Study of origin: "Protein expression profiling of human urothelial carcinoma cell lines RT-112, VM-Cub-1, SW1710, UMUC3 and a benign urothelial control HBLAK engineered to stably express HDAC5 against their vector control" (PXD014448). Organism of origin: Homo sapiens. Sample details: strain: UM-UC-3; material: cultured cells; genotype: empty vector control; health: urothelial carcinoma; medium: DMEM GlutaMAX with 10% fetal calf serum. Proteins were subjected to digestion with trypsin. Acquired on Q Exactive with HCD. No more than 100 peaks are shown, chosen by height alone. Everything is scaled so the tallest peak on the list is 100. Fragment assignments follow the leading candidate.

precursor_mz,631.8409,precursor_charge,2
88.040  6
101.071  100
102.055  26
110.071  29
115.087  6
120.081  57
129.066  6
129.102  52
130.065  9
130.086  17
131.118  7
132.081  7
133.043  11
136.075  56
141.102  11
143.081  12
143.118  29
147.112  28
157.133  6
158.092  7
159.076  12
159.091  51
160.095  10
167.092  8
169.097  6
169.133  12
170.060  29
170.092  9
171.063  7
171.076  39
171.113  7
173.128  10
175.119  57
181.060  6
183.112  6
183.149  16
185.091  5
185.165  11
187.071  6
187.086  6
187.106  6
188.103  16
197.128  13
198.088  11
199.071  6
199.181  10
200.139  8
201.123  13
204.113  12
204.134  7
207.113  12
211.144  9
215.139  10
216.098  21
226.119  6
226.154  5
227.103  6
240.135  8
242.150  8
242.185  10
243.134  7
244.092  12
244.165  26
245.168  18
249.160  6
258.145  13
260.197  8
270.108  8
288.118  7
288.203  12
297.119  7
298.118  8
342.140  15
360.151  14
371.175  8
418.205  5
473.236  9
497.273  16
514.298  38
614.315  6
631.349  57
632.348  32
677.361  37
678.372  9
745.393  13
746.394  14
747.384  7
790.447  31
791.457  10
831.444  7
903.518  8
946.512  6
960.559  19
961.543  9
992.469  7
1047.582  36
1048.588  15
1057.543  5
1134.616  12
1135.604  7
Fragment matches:
175.119: y1
514.298: y4
677.361: y5
790.447: y6
960.559: y8
1047.582: y9
1134.616: y10
129.066: b1
216.098: b2
360.151: b4
473.236: b5
158.092: y1-NH3
497.273: y4-NH3
198.088: b2-H2O
342.140: b4-H2O
101.071: a1
188.103: a2
240.135: internal SGL-H2O
258.145: internal SGL
102.055: imm(E)
136.075: imm(Y)
791.457: y6 isotope
1048.588: y9 isotope
Match: (cam)-ASSGLLYPLER (prob. 0.85)
Mods: carbamidomethylation on the N-terminus; Theoretical neutral mass: 1261.6667 Da; Error: +0.5 ppm; Share of listed intensity explained: 36%; Bonds covered: 8 of 10; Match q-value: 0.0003; Protein's organism: Homo sapiens; Measured neutral mass: 1261.667 Da; Order taken from the database: P8-E10